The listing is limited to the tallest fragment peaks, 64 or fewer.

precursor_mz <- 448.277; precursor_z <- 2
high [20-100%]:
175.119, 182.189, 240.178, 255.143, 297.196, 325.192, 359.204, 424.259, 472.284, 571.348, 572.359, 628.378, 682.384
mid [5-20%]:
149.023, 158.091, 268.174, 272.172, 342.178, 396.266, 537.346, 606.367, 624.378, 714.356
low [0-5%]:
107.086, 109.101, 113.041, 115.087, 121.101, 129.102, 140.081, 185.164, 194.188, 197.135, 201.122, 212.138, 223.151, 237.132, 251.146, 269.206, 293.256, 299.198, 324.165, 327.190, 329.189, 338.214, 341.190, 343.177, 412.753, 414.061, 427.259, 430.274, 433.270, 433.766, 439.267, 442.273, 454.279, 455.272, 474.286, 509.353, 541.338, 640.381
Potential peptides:
- PAVRISPR (prob. 98%)
Formula: C39H70N14O10
Monoisotopic mass: 894.5399 Da
Explained intensity: 46%
Measured neutral mass: 894.539 Da
Order not shown by the fragments: P1-V3
Assignments: y1-NH3 at 158.091; y1 at 175.119; IS internal at 201.122; y2-NH3 at 255.143; y2 at 272.172; y3-H2O at 341.190; y3-NH3 at 342.178; y3 at 359.204; a4 at 396.266; b4 at 424.259; precursor-H2O++ at 439.267; y4-H2O at 454.279; y4 at 472.284; a5 at 509.353; b5 at 537.346; b6-H2O at 606.367; b6 at 624.378; y5 at 628.378

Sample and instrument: Sample source (organism): Arabidopsis thaliana. The study asks how heat stress changes the nuclear proteome of Arabidopsis seedlings. Nuclei were isolated from 15-day-old Col-0 seedlings at 22 °C, after 37 °C for 4 h or 24 h, and after 24 h recovery at 22 °C, with three biological replicates each, and analysed by label-free quantification. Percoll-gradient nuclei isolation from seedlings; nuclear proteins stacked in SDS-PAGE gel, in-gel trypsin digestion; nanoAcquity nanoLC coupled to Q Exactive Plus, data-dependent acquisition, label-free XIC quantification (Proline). The sample: strain: Col-0; material: seedling nuclei; time: 15-day-old seedlings; medium: MS medium with 1% sucrose; extract: nuclear protein extract. Proteolytic enzyme: trypsin. Measured on Q Exactive Plus.